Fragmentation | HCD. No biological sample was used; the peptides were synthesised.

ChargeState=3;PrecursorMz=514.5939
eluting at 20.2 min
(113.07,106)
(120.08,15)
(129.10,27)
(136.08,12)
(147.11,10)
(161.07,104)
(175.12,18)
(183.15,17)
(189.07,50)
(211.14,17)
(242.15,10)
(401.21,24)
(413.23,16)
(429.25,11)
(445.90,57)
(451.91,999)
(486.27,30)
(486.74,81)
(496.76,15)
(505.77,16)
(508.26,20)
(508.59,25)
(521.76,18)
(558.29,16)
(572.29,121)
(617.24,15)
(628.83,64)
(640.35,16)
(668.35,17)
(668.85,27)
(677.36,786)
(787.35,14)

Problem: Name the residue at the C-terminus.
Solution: R, that is, arginine.

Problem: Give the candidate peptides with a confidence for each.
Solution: GMPLTC[Carbamidomethyl]NKNLTHR (prob. 99%)

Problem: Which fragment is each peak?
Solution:
* 161.07 = a2
* 175.12 = y1
* 183.15 = int. PL-28
* 189.07 = b2
* 211.14 = int. PL
* 413.23 = y3
* 451.91 = y11^3
* 508.59 = precursor-18^3
* 521.76 = y8^2
* 572.29 = y9^2
* 628.83 = y10^2
* 640.35 = y5
* 668.35 = y11-18^2
* 668.85 = y11-17^2
* 677.36 = y11^2